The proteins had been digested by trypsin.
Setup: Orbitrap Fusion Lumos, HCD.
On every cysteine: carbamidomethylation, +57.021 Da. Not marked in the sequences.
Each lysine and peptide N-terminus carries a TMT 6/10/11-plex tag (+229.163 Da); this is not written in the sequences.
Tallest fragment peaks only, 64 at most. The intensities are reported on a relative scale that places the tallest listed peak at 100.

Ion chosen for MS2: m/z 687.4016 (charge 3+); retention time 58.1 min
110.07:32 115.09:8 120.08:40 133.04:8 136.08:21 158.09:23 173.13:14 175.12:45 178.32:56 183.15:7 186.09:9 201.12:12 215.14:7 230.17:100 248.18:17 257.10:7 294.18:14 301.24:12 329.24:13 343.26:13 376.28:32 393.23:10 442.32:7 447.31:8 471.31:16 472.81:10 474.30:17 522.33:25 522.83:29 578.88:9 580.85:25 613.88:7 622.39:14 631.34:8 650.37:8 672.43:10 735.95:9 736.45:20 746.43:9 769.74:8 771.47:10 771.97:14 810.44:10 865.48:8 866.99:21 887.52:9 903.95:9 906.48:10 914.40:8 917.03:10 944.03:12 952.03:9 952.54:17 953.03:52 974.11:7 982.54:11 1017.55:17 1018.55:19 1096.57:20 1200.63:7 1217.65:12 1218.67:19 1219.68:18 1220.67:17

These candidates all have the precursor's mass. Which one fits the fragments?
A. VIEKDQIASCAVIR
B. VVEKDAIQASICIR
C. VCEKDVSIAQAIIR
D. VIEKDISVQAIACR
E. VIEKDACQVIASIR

Best fit: D

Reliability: 99%
Matched peaks: 230.17 -> tag ion; 175.12 -> y1; 522.83 -> b5++ isotope; 522.33 -> b5++; 158.09 -> y1-NH3; 1018.55 -> y9 isotope; 1017.55 -> y9; 771.97 -> b10++ isotope; 622.39 -> b7++; 329.24 -> b1; 301.24 -> a1; 771.47 -> b10++; 578.88 -> b6++; 735.95 -> b9++; 133.04 -> immonium C(cam); 442.32 -> b2